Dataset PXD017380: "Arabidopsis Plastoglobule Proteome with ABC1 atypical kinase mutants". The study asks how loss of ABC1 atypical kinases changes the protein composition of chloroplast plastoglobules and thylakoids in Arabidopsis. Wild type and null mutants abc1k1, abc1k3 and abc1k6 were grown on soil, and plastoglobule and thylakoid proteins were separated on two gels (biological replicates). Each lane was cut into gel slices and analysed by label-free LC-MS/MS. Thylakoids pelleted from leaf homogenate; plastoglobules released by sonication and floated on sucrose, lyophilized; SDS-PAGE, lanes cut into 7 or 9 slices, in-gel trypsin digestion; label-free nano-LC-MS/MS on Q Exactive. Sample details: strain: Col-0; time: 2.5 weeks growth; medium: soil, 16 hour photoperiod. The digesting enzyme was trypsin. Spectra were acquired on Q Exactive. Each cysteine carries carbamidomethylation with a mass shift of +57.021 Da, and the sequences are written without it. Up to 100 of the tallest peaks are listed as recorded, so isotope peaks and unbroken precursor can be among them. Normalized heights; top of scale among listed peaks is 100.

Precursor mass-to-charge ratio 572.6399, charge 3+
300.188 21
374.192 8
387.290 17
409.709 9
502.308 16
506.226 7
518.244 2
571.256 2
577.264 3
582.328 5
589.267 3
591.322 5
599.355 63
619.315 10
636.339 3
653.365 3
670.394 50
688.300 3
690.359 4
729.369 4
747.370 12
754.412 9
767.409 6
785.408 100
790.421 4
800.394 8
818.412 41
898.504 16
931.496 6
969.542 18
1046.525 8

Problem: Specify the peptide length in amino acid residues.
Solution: The peptide is 15 residues long.

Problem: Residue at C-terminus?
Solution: That is arginine (R).

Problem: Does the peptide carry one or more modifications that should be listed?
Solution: Yes, namely oxidation on M4.

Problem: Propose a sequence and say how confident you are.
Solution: {"TKEM[Oxidation]IQAIDAPDIVR": "99%"}

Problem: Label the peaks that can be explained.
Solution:
y5: 599.355
y6: 670.394
y8: 898.504
y9: 969.542
b4: 506.226
b5: 619.315
b6: 747.370
b6++: 374.192
b7: 818.412
b7++: 409.709
b8: 931.496
b9: 1046.525
y5-NH3: 582.328
y6-NH3: 653.365
y7-H2O: 767.409
b6-H2O: 729.369
b7-CH4SO: 754.412
b7-H2O: 800.394
a5: 591.322
a7: 790.421